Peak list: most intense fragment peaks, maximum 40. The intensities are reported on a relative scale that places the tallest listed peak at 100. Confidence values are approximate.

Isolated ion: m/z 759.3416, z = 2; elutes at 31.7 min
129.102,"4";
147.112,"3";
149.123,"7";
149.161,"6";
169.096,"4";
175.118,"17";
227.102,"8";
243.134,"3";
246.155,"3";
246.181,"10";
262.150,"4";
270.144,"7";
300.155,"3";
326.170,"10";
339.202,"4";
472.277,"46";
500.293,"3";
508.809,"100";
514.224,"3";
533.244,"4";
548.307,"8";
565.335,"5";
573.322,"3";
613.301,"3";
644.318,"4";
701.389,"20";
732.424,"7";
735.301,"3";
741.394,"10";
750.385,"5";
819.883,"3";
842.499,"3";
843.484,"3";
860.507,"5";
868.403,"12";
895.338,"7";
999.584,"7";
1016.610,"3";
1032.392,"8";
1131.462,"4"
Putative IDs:
* TSVVVHC[+57.0215]SDGWDR, probability 90%
Monoisotopic mass: 1516.6729 Da | Explained intensity: 13% | Bond coverage: 6 of 12 | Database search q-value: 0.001
What each peak is:
175.118: y1
533.244: y4
735.301: y6
895.338: y7
1032.392: y8
1131.462: y9
270.144: b3-18

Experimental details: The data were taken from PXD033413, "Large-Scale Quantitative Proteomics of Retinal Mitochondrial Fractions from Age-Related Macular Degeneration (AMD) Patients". Species: Homo sapiens. Protein digestion was performed with trypsin. Instrument: Orbitrap Fusion Lumos.